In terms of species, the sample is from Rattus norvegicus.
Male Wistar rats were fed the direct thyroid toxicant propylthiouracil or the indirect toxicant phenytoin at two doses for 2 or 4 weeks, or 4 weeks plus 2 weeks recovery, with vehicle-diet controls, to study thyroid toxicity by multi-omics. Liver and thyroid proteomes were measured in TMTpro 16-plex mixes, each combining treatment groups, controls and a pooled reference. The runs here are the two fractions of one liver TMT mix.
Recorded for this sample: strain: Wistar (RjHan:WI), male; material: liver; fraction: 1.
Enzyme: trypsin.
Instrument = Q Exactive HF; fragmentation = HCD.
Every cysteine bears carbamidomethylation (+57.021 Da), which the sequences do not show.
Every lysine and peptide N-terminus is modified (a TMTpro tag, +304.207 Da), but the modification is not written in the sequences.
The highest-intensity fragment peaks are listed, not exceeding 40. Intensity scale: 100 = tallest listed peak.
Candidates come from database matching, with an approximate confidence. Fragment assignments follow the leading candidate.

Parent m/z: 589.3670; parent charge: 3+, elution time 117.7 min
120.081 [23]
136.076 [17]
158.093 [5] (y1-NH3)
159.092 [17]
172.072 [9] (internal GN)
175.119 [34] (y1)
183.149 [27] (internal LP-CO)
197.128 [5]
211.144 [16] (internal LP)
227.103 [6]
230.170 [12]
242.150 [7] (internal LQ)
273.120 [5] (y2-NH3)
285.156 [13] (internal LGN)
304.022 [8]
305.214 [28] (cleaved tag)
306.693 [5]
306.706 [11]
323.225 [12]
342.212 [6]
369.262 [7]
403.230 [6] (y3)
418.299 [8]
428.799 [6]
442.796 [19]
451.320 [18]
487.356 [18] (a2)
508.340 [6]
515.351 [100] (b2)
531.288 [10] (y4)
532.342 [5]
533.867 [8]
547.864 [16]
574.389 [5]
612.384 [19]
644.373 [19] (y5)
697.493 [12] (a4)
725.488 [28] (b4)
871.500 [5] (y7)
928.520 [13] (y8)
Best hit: PLPLLGNLLQLDR
How sure: high, 99%
Modifications: only the fixed ones
Calculated monoisotopic mass: 1765.0786 Da
Error: +0.3 ppm
Explained intensity: 60%
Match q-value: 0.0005
Precursor neutral mass: 1765.079 Da